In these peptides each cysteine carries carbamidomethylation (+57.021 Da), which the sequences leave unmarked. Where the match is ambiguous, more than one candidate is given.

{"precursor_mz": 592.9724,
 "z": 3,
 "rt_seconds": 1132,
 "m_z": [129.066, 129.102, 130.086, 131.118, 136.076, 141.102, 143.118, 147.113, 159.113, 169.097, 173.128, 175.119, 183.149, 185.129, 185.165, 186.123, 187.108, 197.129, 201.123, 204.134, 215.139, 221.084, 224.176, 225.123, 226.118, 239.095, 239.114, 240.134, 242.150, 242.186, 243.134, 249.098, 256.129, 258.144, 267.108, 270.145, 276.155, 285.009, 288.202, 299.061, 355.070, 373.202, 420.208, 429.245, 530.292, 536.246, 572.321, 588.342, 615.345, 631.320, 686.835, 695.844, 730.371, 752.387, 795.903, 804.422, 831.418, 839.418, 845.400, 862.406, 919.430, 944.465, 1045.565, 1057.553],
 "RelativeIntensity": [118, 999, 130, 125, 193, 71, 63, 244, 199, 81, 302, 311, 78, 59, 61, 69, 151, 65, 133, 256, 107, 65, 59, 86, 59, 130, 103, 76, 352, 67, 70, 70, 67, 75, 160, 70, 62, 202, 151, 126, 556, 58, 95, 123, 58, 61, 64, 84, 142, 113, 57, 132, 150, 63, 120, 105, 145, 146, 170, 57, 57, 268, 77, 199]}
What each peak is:
| m/z | ion |
|---|---|
| 147.113 | y1 +K |
| 204.134 | y2 +G |
| 420.208 | y4 +SE |
| 804.422 | y7 +KQQ |
| 1045.565 | y9 +LQ |
| 631.320 | y11++ +SE |
| 695.844 | y12++ +E |
| 752.387 | y13++ +L |
| 795.903 | y14++ +S |
| 839.418 | y15++ +S |
| 187.108 | b2 +VS |
| 129.102 | y1-H2O |
| 130.086 | y1-NH3 |
| 186.123 | y2-H2O |
| 686.835 | y12-H2O++ |
| 169.097 | b2-H2O |
| 256.129 | b3-H2O |
| 159.113 | a2 |
ID: VSSLESELQKQQSEGK, 0.99
Formula: C73H125N21O30
Calculated monoisotopic mass: 1775.8901 Da
Protein: Cell wall lytic enzyme (VSAL_I1622, B6EMC4)
Measured neutral mass: 1775.895 Da
Looks chimeric with: KLVDDTPELR (2+), giving y1 175.119, b2 242.186, y2 288.202, y5 615.345, y6 730.371, y7 845.400, y8 944.465, y9 1057.553

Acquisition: Sample origin: Aliivibrio salmonicida LFI1238. Experimental condition: strain: LFI1238; medium: minimal medium with 1% beta-chitin as sole carbon source; time: mid-exponential phase. The protease used was trypsin. Measured on Q Exactive (HCD).